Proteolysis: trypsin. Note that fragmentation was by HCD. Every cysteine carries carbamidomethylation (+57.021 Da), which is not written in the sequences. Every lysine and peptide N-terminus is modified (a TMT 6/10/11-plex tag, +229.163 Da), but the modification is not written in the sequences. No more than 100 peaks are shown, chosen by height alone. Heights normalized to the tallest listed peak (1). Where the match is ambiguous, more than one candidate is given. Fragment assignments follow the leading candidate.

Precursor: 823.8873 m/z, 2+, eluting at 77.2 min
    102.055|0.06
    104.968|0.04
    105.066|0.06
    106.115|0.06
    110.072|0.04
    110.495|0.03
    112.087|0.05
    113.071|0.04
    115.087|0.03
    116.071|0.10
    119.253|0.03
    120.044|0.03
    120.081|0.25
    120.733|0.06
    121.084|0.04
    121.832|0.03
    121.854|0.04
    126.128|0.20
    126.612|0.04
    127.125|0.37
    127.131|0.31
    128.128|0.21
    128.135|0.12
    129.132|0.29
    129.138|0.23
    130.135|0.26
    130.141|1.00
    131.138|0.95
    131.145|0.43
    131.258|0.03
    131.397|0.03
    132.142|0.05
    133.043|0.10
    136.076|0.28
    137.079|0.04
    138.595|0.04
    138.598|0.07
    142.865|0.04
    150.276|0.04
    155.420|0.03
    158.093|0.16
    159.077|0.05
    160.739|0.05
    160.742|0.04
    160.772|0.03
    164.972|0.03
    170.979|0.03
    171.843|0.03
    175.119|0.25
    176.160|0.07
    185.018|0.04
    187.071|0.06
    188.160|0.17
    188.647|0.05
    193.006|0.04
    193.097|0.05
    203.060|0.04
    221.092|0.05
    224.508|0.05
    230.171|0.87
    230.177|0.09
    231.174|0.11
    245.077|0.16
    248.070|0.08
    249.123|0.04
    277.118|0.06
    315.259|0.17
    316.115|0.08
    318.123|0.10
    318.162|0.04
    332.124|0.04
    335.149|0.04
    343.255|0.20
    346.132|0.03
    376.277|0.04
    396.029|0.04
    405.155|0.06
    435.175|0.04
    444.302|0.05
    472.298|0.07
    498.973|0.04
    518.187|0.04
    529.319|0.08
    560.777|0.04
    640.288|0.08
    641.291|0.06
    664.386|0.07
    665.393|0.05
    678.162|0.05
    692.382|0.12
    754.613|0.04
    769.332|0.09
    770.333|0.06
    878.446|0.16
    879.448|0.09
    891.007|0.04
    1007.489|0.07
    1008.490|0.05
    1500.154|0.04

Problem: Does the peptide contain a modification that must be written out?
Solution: No, nothing to report.

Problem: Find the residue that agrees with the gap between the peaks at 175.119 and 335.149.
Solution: For a gap of 160.030, the match is cysteine (C) with carbamidomethylation, with residue mass 160.031.

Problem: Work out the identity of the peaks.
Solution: 102.055 -> immonium E, 112.087 -> immonium R-NH3, 120.081 -> immonium F, 121.084 -> immonium F isotope, 126.128 -> tag reporter, 127.125 -> tag reporter, 127.131 -> tag reporter, 128.128 -> tag reporter, 128.135 -> tag reporter, 129.132 -> tag reporter, 129.138 -> tag reporter, 130.135 -> tag reporter, 130.141 -> tag reporter, 131.138 -> tag reporter, 131.145 -> tag reporter, 133.043 -> immonium C(cam), 136.076 -> immonium Y, 137.079 -> immonium Y isotope, 158.093 -> y1-NH3, 175.119 -> y1, 230.171 -> tag ion, 231.174 -> tag ion isotope, 315.259 -> a1, 316.115 -> internal-ADE, 318.123 -> y2-NH3, 335.149 -> y2, 343.255 -> b1, 405.155 -> y3-NH3, 444.302 -> a2, 472.298 -> b2, 529.319 -> b3, 640.288 -> y5, 641.291 -> y5 isotope, 664.386 -> a4, 665.393 -> a4 isotope, 692.382 -> b4, 769.332 -> y6, 770.333 -> y6 isotope, 878.446 -> b6, 879.448 -> b6 isotope, 1007.489 -> b7, 1008.490 -> b7 isotope

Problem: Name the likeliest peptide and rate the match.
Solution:
1) LEGYADEFASCR | very strong

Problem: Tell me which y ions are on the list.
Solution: y1, y2, y5 and y6.

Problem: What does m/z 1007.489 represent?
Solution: The peak at m/z 1007.489 is assigned to b7, which represents the first 7 residues (LEGYADE), charge 1+.